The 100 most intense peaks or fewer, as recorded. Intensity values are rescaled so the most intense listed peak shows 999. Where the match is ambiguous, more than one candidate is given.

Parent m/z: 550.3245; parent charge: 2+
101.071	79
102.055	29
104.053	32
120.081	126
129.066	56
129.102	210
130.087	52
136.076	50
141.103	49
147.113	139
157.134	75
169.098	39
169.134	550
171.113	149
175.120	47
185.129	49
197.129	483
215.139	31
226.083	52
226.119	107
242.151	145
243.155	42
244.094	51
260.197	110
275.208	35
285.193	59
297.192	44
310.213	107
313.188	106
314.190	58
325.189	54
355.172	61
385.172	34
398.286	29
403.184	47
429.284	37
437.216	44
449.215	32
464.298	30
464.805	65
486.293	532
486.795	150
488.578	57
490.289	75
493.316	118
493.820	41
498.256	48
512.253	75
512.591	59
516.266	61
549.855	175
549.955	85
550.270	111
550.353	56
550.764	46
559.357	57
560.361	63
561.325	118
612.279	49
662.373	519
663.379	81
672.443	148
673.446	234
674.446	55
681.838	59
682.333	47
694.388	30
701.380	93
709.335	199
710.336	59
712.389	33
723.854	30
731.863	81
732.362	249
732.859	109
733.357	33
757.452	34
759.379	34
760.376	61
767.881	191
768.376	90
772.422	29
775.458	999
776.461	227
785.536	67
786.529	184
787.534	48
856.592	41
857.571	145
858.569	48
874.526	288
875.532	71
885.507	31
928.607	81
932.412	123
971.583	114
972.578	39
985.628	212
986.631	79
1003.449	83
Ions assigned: 101.071 a2, 102.055 immonium E, 129.066 b2, 129.102 y1-H2O, 130.087 y1-NH3, 147.113 y1, 226.119 b3, 260.197 y2, 297.192 a4, 310.213 internal PVI, 325.189 b4, 403.184 internal TATE, 486.293 y9²⁺, 486.795 y9²⁺ iso1, 490.289 y4, 561.325 y5, 662.373 y6, 663.379 y6 iso1, 757.452 y7-H2O, 775.458 y7, 776.461 y7 iso1, 874.526 y8, 875.532 y8 iso1, 971.583 y9, 972.578 y9 iso1
Putative peptide: GAPVITATEIK - 0.99
Elemental formula: C49H86N12O16 | Precursor error: +5.4 ppm | Share of listed intensity explained: 39% | Cleavages seen: 8 of 10 | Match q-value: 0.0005 | Protein match: Phosphoenolpyruvate synthase (ppsA, Q6LY97) | Species: Methanococcus maripaludis | Measured neutral mass: 1098.634 Da | Order taken from the database: G1-A2, T8-E9

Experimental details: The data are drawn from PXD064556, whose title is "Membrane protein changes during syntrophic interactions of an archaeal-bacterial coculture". The study covers Nitratidesulfovibrio vulgaris str. Hildenborough and Methanococcus maripaludis S2. Experimental condition: treatment: monoculture; material: whole cells; medium: CCMA medium, anaerobic, 37 °C; time: stationary phase. The digestion used trypsin. Tandem mass spectra were obtained on Orbitrap Exploris 480 by means of HCD fragmentation.